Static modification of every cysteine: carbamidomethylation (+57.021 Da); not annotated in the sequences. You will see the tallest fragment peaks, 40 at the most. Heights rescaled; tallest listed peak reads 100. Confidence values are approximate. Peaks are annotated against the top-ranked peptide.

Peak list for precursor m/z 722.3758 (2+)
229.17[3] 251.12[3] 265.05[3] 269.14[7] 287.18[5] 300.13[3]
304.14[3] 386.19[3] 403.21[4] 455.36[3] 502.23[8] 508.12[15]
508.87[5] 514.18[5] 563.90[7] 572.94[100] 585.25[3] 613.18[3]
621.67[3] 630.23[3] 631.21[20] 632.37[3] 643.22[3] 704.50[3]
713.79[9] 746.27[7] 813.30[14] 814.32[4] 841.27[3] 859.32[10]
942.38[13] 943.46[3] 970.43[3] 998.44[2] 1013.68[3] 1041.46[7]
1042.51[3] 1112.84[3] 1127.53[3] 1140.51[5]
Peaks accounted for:
304.14 → y2 +ER
403.21 → y3 +V
502.23 → y4 +V
631.21 → y5 +E
746.27 → y6 +D
859.32 → y7 +L
508.12 → y8(2+) +R
572.94 → y9(2+) +E
630.23 → y10(2+) +D
300.13 → b3 +IAD
585.25 → b5 +ER
813.30 → b7 +LD
942.38 → b8 +E
1041.46 → b9 +V
1140.51 → b10 +V
386.19 → y3-17
613.18 → y5-18
998.44 → y8-17
1127.53 → y9-17
632.37 → y5 M+1
814.32 → b7 M+1
943.46 → b8 M+1
1042.51 → b9 M+1
Leading candidate: IADERLDEVVER, 0.99
Mods: none
Precursor error: +0.4 ppm
Matched intensity: 77%
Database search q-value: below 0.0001
Protein match: Uncharacterized ABC transporter ATP-binding protein YdbJ (ydbJ, P96605)
Position in protein: 109-120
Protein's organism: Bacillus subtilis
Neutral mass: 1442.737 Da

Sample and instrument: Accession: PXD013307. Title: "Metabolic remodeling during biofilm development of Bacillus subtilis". Organism: Bacillus subtilis subsp. subtilis NCIB 3610 = ATCC 6051 = DSM 10. Experimental condition: strain: NCIB 3610; material: pellicle biofilm cells; time: 32 h. Digestion of the proteins employed trypsin. Fragmentation was done with HCD. MS2 resolution: low (0.5 m/z tolerance).